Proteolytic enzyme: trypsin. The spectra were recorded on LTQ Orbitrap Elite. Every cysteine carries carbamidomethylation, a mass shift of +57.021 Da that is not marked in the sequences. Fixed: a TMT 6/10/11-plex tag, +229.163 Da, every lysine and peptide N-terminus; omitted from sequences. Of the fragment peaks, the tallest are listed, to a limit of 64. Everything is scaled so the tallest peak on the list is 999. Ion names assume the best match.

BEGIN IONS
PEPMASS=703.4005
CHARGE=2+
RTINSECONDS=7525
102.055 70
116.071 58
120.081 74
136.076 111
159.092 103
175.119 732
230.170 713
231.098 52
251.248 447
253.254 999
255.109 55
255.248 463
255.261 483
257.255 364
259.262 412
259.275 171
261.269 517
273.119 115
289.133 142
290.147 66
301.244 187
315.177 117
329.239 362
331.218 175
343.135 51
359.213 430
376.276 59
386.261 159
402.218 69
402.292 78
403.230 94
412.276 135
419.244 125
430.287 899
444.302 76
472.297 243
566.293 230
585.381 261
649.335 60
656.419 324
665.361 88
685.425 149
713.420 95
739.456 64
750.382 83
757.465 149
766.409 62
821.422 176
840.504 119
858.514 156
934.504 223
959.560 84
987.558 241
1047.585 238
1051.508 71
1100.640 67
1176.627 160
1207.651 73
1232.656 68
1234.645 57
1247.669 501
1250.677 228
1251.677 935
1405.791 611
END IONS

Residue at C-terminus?
Residue: arginine (R).

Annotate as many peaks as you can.
- y1 +R, 175.12
- y3 +LM, 419.24
- y5 +TE, 649.34
- y6 +T, 750.38
- y7 +A, 821.42
- y8 +L, 934.50
- y9 +I, 1047.59
- b1 +E, 359.21
- b2 +I, 472.30
- b3 +L, 585.38
- b4 +A, 656.42
- b5 +T, 757.47
- b6 +T, 858.51
- b7 +E, 987.56
- b8 +L, 1100.64
- y2-NH3, 289.13
- y3-NH3, 402.22
- b5-H2O, 739.46
- b6-H2O, 840.50
- a1, 331.22
- a2, 444.30
- a7, 959.56
- parent, 1405.79
- imm E, 102.06
- intact tag, 230.17

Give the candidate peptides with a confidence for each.
EILATTELMR
Match probability: 99%
Alternatives: none in contention
Probably mixed in: VTPWNDDGGGNTVYLDR, charge 3, m/z 703.35; its peaks: y2 290.15, y3 403.23, b2 430.29, y4 566.29, y5 665.36, b4 713.42, y6 766.41